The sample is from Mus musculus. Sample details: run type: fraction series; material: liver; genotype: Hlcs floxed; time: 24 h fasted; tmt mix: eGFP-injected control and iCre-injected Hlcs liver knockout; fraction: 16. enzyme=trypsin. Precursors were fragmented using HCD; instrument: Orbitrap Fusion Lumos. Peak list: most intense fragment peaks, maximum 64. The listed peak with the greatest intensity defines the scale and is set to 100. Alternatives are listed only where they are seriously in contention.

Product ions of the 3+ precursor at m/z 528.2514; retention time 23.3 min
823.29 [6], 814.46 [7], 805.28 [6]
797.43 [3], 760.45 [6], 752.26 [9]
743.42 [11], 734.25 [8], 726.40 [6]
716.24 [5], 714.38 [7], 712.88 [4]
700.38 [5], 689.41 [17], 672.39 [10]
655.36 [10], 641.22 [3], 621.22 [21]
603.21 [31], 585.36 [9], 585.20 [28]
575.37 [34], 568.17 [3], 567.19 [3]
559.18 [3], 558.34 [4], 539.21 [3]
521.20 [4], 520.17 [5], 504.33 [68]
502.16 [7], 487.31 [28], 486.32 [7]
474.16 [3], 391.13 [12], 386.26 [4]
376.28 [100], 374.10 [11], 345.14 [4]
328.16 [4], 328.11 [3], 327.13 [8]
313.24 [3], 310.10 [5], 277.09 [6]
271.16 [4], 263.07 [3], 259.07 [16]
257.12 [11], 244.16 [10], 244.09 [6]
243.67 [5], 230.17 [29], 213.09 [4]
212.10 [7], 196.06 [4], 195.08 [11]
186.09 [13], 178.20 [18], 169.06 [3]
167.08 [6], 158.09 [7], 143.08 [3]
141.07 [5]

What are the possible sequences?
EM[Oxidation]DQTMAANAQK[TMT6plex]
Estimated probability: 99%

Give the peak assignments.
143.08 int AA; 158.09 int AN-CO; 186.09 int AN; 213.09 b2-CH4SO; 230.17 tag ion; 244.09 int DQ; 244.16 y2-NH3++; 257.12 int AAN; 259.07 b2-H2O; 263.07 int M[Oxidation]D; 277.09 b2; 327.13 int DQT-H2O; 328.11 b3-CH4SO; 328.16 int AANA; 345.14 int DQT; 374.10 b3-H2O; 376.28 y1; 391.13 int M[Oxidation]DQ; 486.32 y2-H2O; 487.31 y2-NH3; 502.16 b4-H2O; 504.33 y2; 520.17 b4; 558.34 y3-NH3; 575.37 y3; 603.21 b5-H2O; 621.22 b5; 672.39 y4-NH3; 689.41 y4; 734.25 b6-H2O; 743.42 y5-NH3; 752.26 b6; 760.45 y5; 805.28 b7-H2O; 814.46 y6-NH3; 823.29 b7

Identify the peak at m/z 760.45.
The identity of the m/z 760.45 peak is y5: the last 5 residues (ANAQK), charge 1+.

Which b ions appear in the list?
b2, b4, b5, b6 and b7.

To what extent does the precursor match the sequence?
Taking 528.2516 as the calculated m/z, the error equals -0.4 ppm.

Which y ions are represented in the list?
y1, y2, y3, y4 and y5.